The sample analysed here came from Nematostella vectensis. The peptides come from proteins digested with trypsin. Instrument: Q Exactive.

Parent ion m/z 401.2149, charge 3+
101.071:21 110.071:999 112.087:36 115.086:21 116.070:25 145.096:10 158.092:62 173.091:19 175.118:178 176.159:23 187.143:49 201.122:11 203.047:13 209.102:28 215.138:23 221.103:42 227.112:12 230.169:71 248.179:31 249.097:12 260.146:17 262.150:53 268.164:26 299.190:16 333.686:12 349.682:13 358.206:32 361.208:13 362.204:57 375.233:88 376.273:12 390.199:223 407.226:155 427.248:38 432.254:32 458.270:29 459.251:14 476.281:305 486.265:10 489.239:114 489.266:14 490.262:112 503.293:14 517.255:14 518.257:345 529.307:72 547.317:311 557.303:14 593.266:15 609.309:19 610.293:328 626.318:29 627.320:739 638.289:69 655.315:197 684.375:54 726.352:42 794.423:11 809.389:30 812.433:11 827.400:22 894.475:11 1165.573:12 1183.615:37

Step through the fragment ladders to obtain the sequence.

With m/z 401.2149 and charge 3+, the precursor has a neutral mass of 1200.623 Da.

With water plus a proton (19.018) as the starting point, the y ladder from the C-terminus reads:
y1 175.118: +156.100 = R
y2 262.150: +87.032 = S
y3 375.233: +113.083 = L/I
y4 476.281: +101.048 = T
y5 547.317: +71.036 = A
y6 684.375: +137.058 = H
y7 812.433: +128.058 = Q
Last y -> MH+ (whole peptide): 389.20 = C(+57.02) with the terminal +229.16

We read the b series from the N-terminus, starting from a proton (1.007):
b1 390.199: +389.192 = C(+57.02) with the terminal +229.16
b2 518.257: +128.058 = Q
b3 655.315: +137.058 = H
b4 726.352: +71.037 = A
b5 827.400: +101.048 = T
MH+ less water exceeds the last b ion by 356.22, corresponding to an unresolved gap

The matched sequence, [TMT6plex]-C[Carbamidomethyl]QHATLSR, has a theoretical mass of 1200.624 Da. The mass differences alone cannot distinguish L from I.

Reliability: 99%
Fragment assignments:
  175.12 y1
  262.15 y2
  375.23 y3
  476.28 y4
  547.32 y5
  684.38 y6
  812.43 y7
  390.20 b1
  518.26 b2
  655.32 b3
  726.35 b4
  827.40 b5
  158.09 y1-NH3
  358.21 y3-NH3
  458.27 y4-H2O
  459.25 y4-NH3
  529.31 y5-H2O
  333.69 y6-H2O(2+)
  794.42 y7-H2O
  638.29 b3-NH3
  809.39 b5-H2O
  362.20 a1
  490.26 a2
  627.32 a3
  145.10 int AT-CO
  173.09 int AT
  187.14 int TL-CO
  201.12 int LS
  209.10 int HA
  215.14 int TL
  101.07 Q immonium
  110.07 H immonium
  112.09 R-NH3 immonium
  230.17 intact tag